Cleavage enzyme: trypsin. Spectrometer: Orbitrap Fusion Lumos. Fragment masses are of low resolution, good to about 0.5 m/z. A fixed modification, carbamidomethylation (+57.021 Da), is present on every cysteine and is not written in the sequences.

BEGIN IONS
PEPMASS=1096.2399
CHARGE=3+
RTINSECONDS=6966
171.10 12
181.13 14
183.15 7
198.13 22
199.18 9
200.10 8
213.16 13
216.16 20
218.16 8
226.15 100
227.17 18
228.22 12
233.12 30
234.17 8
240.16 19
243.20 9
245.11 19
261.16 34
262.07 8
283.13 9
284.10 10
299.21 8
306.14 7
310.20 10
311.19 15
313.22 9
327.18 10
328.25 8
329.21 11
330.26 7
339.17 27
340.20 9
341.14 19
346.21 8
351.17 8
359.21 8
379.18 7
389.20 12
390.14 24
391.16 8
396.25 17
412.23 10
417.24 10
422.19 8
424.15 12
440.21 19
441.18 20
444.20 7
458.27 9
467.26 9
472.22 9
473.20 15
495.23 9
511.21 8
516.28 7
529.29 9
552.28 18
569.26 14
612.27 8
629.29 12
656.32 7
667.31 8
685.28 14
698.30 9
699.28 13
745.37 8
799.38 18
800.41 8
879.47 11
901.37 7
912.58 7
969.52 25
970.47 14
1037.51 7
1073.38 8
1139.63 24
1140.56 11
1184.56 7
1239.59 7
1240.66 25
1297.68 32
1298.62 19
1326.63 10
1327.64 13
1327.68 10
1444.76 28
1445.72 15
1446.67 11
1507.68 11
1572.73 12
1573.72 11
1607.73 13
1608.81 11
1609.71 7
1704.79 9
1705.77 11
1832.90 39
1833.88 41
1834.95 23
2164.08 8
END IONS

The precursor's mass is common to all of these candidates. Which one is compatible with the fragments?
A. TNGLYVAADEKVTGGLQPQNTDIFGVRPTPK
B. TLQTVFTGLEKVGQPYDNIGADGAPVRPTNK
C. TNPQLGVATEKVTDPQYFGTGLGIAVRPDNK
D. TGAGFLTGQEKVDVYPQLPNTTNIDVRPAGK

TNPQLGVATEKVTDPQYFGTGLGIAVRPDNK, labeled C. Matching the b and y ions to the spectrum gives 4 for A, 4 for B, 15 for C and 1 for D.

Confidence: very strong
Peak identities:
b(2)-H2O 198.13
b(2) 216.16
y(2)-H2O 243.20
y(2) 261.16
b(3) 313.22
y(3)-NH3 359.21
b(4)-NH3 424.15
b(4) 441.18
y(4) 473.20
y(5)-NH3 612.27
y(5) 629.29
y(7) 799.38
y(7) iso1 800.41
y(8) 912.58
y(9) 969.52
y(9) iso1 970.47
y(11) or b(11) 1139.63
y(12) 1240.66
y(13) 1297.68
y(13) iso1 1298.62
y(14) 1444.76
y(14) iso1 1445.72
y(15) 1607.73
y(15) iso1 1608.81
y(17) 1832.90
y(17) iso1 1833.88